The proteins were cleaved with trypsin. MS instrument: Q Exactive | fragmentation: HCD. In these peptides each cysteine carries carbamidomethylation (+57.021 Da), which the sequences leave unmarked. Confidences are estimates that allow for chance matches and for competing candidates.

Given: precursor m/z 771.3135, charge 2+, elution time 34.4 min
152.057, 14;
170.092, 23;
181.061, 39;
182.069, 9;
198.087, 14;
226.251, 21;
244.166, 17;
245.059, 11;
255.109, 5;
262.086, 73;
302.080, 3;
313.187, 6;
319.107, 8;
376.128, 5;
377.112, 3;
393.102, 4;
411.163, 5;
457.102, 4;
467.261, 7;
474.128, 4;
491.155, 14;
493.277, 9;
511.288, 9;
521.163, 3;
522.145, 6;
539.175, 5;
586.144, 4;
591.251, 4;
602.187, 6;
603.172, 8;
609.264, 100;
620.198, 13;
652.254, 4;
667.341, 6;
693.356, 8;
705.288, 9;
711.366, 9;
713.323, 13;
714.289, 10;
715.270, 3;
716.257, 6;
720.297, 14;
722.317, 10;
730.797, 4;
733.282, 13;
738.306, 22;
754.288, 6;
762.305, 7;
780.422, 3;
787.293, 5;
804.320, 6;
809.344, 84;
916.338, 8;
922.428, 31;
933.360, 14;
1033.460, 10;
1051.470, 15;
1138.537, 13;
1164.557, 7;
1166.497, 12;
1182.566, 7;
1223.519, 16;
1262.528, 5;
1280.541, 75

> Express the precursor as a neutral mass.
Mass (neutral) 1540.612 Da, computed as (m/z − 1.00728) × 2.

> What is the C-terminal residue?
K = lysine.

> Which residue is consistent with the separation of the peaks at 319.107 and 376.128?
Here the gap is 57.021, a match for glycine (G) with its residue mass of 57.021.

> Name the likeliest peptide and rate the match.
NM(ox)GGDEIAEPTS(ph)PK, probability 99%

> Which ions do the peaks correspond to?
b2-CH4SO+ (198.087), y2+ (244.166), b2-NH3+ (245.059), b3-CH4SO+ (255.109), b2+ (262.086), b3-NH3+ (302.080), y3-H3PO4+ (313.187), b3+ (319.107), b4+ (376.128), M(ox)GGD internal (377.112), y3+ (411.163), b5-NH3+ (474.128), b5+ (491.155), y5-H3PO4+ (511.288), y5-H2O+ (591.251), b6-H2O+ (602.187), b6-NH3+ (603.172), y5+ (609.264), b6+ (620.198), y13-H2O++ (705.288), y7-H3PO4+ (711.366), y13++ (714.289), b7-H2O+ (715.270), b7-NH3+ (716.257), y6-H2O+ (720.297), b7+ (733.282), y6+ (738.306), prec-H2O++ (762.305), b8-NH3+ (787.293), b8+ (804.320), y7+ (809.344), b9-NH3+ (916.338), y8+ (922.428), b9+ (933.360), y9-H2O+ (1033.460), y9+ (1051.470), y10+ (1166.497), y12-H3PO4+ (1182.566), y11+ (1223.519), y12-H2O+ (1262.528), y12+ (1280.541)

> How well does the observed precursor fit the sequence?
m/z (calc) = 771.3131; error = +0.5 ppm.